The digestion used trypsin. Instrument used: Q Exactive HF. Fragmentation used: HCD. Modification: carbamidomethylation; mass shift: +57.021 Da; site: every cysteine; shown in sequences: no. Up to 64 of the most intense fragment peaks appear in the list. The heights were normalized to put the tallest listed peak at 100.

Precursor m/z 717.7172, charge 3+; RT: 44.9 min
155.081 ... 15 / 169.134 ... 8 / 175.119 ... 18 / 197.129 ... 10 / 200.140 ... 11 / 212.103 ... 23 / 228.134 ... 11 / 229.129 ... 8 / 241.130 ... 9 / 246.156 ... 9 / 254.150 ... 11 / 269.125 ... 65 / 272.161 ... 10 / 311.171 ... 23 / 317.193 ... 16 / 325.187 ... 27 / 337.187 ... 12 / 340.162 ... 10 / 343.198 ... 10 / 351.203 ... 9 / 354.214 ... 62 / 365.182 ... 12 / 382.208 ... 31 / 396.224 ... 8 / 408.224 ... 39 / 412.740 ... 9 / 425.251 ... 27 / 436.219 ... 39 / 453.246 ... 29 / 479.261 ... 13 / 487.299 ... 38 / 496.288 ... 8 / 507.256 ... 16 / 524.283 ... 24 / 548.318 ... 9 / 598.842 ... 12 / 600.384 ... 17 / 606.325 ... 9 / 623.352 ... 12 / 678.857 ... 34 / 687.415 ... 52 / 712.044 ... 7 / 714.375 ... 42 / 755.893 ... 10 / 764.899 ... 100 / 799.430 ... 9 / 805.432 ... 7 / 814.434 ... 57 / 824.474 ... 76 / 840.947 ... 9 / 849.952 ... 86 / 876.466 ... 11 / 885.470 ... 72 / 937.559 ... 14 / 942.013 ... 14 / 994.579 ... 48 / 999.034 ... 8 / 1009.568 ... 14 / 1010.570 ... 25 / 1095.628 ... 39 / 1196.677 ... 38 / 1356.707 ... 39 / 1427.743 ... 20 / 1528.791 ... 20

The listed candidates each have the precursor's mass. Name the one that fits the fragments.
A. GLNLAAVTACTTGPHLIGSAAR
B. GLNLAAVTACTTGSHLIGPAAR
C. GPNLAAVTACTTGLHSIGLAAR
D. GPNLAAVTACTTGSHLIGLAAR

Candidate C: GPNLAAVTACTTGLHSIGLAAR. A count of matched b and y ions gives 6 for A, 4 for B, 31 for C and 28 for D.

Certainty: secure
Labelled peaks: 155.081 is b2, 175.119 is y1, 200.140 is internal NL-CO, 212.103 is internal PN, 228.134 is internal NL, 229.129 is y2-NH3, 241.130 is a3, 246.156 is y2, 254.150 is internal AVT-H2O, 269.125 is b3, 272.161 is internal AVT, 317.193 is y3, 325.187 is internal PNL, 343.198 is internal AAVT, 354.214 is a4, 365.182 is b4-NH3, 382.208 is b4, 396.224 is internal PNLA, 412.740 is y8 2+, 425.251 is a5, 436.219 is b5-NH3, 453.246 is b5, 487.299 is y5, 496.288 is a6, 507.256 is b6-NH3, 524.283 is b6, 548.318 is y11 2+, 598.842 is y12 2+, 600.384 is y6, 606.325 is b7-NH3, 623.352 is b7, 678.857 is y13 2+, 687.415 is y7, 712.044 is prec-NH3 3+, 714.375 is y14 2+, 755.893 is y15-H2O 2+, 764.899 is y15 2+, 805.432 is y16-H2O 2+, 814.434 is y16 2+, 824.474 is y8, 840.947 is y17-H2O 2+, 849.952 is y17 2+, 876.466 is y18-H2O 2+, 885.470 is y18 2+, 937.559 is y9, 942.013 is y19 2+, 994.579 is y10, 999.034 is y20 2+, 1095.628 is y11, 1196.677 is y12, 1356.707 is y13, 1427.743 is y14, 1528.791 is y15